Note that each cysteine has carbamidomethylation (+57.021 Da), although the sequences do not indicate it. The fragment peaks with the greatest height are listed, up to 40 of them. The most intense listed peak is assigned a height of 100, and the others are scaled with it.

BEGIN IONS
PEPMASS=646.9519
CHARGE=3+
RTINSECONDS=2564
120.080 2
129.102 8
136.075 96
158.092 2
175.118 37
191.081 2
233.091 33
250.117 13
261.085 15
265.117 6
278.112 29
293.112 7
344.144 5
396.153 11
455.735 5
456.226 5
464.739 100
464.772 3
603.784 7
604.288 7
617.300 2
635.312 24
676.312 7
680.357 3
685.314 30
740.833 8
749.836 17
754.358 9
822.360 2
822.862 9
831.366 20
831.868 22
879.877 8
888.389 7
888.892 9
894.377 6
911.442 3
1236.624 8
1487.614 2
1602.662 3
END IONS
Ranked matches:
#1 YNYEYYDHRPFTDR (99%)
Theoretical neutral mass: 1937.8333 Da | Error: +0.3 ppm | Intensity explained: 83% | Bond coverage: 8 of 13 | Protein match: Uncharacterized endoplasmic reticulum membrane protein YJR015W (YJR015W, P47090) | Species: Saccharomyces cerevisiae | Neutral mass: 1937.834 Da | Order not shown by the fragments: Y6-D7, H8-R9, P10-D13
Peak identities:
Imm-F	120.080
Imm-Y	136.075
y1-NH3	158.092
y1	175.118
a2	250.117
b2-NH3	261.085
internal YE-CO	265.117
b2	278.112
internal YE	293.112
y7-H2O(2+)	455.735
y7-NH3(2+)	456.226
y7(2+)	464.739
y9(2+)	603.784
y9(2+)+i	604.288
y5-H2O	617.300
y5	635.312
y10-H2O(2+)	676.312
y10(2+)	685.314
y11-H2O(2+)	740.833
y11(2+)	749.836
y12-H2O(2+)	822.360
y12(2+)	831.366
y12(2+)+i	831.868
y13-NH3(2+)	879.877
y13(2+)	888.389
y13(2+)+i	888.892
y7-NH3	911.442

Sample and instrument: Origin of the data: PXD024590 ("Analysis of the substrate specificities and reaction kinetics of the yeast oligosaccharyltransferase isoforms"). This sample is of Saccharomyces cerevisiae origin. Conditions of this sample: strain: BY4742 derivative; material: purified oligosaccharyltransferase complex; genotype: OST3 complex only (ost6 deletion, OST3 overexpression, OST4-1D4 tag); extract: tryptic peptides, EndoH deglycosylated. Proteins were digested with trypsin. Fragmentation by HCD; spectra measured on Q Exactive.